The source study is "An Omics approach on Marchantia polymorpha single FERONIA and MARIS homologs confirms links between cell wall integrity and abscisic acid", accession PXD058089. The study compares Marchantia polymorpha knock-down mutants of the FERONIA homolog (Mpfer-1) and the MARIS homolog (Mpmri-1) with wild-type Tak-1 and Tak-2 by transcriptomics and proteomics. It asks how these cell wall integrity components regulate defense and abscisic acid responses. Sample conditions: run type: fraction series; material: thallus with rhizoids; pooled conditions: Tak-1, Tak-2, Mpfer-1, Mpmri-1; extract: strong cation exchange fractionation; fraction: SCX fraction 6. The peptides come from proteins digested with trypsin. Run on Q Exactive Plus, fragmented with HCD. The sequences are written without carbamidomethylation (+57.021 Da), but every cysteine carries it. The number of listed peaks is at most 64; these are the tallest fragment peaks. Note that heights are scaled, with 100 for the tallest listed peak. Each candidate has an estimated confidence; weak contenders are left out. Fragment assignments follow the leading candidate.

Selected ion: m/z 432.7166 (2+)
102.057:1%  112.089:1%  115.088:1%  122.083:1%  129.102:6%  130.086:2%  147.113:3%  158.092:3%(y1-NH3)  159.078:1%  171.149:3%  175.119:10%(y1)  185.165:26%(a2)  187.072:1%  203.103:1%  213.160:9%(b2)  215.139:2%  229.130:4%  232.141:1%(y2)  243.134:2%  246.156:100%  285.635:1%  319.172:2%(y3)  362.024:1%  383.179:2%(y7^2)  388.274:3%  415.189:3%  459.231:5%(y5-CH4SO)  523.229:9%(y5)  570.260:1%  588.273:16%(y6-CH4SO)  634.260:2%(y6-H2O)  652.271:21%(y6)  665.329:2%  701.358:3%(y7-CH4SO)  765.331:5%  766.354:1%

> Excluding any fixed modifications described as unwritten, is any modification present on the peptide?
Yes. Mods: oxidation on M5.

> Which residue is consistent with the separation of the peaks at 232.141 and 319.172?
Observed 87.031, residue mass 87.032, matched to serine (S).

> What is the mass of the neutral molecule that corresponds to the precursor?
863.419 Da, which is the difference m/z − 1.00728 multiplied by 2.

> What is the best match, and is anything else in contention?
VLEGM(ox)SGR (prob. 0.99)

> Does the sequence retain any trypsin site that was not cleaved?
There are none.

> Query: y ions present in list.
y1, y2, y3, y5, y6 and y7.

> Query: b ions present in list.
b2.

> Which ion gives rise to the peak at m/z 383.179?
m/z 383.179 is identified as y7^2, representing the last 7 residues (LEGMSGR), charge 2+.